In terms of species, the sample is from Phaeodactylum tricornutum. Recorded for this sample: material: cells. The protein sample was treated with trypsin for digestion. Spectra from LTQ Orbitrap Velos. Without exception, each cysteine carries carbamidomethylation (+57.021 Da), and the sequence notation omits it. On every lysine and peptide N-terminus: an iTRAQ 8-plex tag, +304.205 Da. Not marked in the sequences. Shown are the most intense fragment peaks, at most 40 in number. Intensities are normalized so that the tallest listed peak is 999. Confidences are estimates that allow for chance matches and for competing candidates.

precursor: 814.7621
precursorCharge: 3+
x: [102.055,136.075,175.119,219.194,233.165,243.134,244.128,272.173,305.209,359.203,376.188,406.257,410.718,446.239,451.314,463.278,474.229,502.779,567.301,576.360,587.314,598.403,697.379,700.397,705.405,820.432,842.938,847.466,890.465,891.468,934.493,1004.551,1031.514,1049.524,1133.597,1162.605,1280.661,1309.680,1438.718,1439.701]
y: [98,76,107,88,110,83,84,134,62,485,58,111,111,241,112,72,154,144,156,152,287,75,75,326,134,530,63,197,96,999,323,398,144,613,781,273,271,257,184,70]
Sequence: TGLQ[+0.9840]DAIEFIDSFILDSPR
How sure: 99%
Modifications: deamidation on Q4
Molecular formula: C103[13C]7H172N25[15N]O36
Precursor mass error: +0.5 ppm
Intensity explained: 83%
Backbone bonds with an ion: 18 of 18
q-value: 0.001
Protein: MI domain-containing protein (PHATRDRAFT_47943, B7G5G1)
Position in protein: 1060-1078
Taxon: Phaeodactylum tricornutum
Observed mass: 2441.264 Da
Order not shown by the fragments: none
Fragment annotation:
* 175.12 = y1
* 272.17 = y2
* 359.20 = y3
* 474.23 = y4
* 587.31 = y5
* 700.40 = y6
* 847.47 = y7
* 934.49 = y8
* 1049.52 = y9
* 1162.61 = y10
* 1309.68 = y11
* 1438.72 = y12
* 406.26 = b1
* 463.28 = b2
* 576.36 = b3
* 705.41 = b4
* 820.43 = b5
* 891.47 = b6
* 1004.55 = b7
* 1133.60 = b8
* 1280.66 = b9
* 1031.51 = y9-H2O
* 243.13 = internal LQ[+0.9840]
* 376.19 = internal FID
* 102.06 = immonium E
* 305.21 = cleaved tag